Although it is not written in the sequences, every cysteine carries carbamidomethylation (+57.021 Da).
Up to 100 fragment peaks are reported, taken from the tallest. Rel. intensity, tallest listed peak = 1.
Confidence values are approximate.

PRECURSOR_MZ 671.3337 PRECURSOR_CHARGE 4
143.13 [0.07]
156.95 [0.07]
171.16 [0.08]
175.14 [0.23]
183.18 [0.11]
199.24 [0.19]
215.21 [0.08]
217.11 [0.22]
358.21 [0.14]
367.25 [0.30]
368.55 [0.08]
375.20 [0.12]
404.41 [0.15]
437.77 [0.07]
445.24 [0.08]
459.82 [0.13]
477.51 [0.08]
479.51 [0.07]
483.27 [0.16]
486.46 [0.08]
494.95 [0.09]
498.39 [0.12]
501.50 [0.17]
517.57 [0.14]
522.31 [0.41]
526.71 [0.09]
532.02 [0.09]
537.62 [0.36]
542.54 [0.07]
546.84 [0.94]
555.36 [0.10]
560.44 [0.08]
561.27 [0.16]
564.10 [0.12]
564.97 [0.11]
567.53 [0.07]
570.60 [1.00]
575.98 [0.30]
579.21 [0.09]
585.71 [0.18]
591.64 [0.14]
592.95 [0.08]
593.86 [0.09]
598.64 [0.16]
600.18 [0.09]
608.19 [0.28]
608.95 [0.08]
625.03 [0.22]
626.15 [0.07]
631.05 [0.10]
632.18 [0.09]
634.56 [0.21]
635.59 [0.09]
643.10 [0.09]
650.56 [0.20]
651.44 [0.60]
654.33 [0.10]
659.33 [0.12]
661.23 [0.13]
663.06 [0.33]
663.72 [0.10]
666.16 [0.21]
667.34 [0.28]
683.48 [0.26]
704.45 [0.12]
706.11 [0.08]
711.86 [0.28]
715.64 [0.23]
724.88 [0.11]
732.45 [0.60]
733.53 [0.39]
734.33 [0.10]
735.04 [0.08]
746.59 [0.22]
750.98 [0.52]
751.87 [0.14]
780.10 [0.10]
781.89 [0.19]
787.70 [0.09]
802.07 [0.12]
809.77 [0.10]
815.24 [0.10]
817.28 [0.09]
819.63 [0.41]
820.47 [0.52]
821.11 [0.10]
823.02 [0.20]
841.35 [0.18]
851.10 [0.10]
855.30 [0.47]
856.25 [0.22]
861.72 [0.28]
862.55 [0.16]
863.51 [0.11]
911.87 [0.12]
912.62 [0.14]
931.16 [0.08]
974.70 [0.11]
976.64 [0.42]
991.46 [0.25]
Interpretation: TDETTRPTTREPDHAIEPIFAER [99%]
Modifications: none
Error: +0.4 ppm
Matched intensity: 28%
Cleavages seen: 9 of 22
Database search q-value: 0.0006
Neutral mass: 2681.306 Da
What each peak is: 175.14 [y1]; 375.20 [y3]; 522.31 [y4]; 732.45 [y6]; 974.70 [y8]; 217.11 [b2]; 704.45 [b6]; 750.98 [b13^2+]; 819.63 [b14^2+]; 546.84 [b14^3+]; 855.30 [b15^2+]; 570.60 [b15^3+]; 358.21 [y3-NH3]

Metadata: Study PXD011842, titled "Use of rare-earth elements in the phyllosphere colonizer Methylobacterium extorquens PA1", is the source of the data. Material from Methylorubrum extorquens PA1 was analysed. Recorded for this sample: strain: PA1; material: bacterial cells; setting: in planta (Arabidopsis thaliana phyllosphere). Digestion was done with trypsin. Instrument: Orbitrap Fusion (fragmentation by HCD). Fragment m/z values are accurate only to about 0.5.